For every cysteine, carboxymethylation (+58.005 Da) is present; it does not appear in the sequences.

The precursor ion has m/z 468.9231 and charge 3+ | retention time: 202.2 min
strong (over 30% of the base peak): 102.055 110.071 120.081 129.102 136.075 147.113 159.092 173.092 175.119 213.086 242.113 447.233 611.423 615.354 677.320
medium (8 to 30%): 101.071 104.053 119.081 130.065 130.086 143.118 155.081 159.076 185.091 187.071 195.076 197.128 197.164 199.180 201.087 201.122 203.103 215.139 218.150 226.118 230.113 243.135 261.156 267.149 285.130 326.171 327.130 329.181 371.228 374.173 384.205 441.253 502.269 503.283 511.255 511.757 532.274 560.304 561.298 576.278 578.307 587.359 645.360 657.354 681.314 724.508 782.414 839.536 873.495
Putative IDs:
#1 KIEMLLTEWNK, probability 99%
PTMs: none | Chemical formula: C64H105N15O18S | Monoisotopic mass: 1403.7483 Da | Backbone bonds with an ion: 8 of 10 | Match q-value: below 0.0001 | Stretches of unproven order: K1-E3
Matched peaks:
  102.055 imm. E
  104.053 imm. M
  129.102 y1-H2O
  130.086 y1-NH3
  147.113 y1
  159.092 imm. W
  261.156 y2
  371.228 b3
  374.173 int IEM
  447.233 y3
  502.269 b4
  576.278 y4
  587.359 a5
  615.354 b5
  677.320 y5

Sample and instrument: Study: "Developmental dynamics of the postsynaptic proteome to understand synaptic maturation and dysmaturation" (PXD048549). The study's record names Callithrix jacchus and Mus musculus. The sample: health: normal; time: adult; extract: postsynaptic density fraction. Protein cleavage by trypsin. MS instrument: Q Exactive HF-X | fragmentation: HCD.